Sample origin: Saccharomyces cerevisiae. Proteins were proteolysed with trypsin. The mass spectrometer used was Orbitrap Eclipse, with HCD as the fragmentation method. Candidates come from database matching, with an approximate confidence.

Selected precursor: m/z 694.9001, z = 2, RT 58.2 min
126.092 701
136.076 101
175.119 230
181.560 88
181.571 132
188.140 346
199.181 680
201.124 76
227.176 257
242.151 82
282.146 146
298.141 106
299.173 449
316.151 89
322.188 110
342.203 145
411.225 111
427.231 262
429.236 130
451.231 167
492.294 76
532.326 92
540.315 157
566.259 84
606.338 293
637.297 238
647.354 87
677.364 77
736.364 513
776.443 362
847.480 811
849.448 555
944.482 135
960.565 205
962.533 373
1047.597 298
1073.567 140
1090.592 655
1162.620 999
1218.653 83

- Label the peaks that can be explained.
  126.092 imm(K(ac)-NH3), 175.119 y1, 199.181 a2, 201.124 internal SL, 227.176 b2, 242.151 internal AK[Acetyl], 298.141 internal IDS-H2O, 316.151 internal IDS, 322.188 y2, 342.203 b3, 411.225 b4-H2O, 429.236 b4, 492.294 y3, 606.338 y4, 776.443 y5, 847.480 y6, 960.565 y7, 1047.597 y8, 1162.620 y9

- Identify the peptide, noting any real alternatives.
  LIDSLAK[Acetyl]NK[Acetyl]FR
Confidence: probable, 90%

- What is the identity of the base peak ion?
  The peak at m/z 1162.620 belongs to y9, i.e. the last 9 residues (DSLAKNKFR), charge 1+.

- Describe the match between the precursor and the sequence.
  Since the calculated m/z is 694.8985, the error works out to +2.4 ppm.

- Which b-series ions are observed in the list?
  b2, b3 and b4.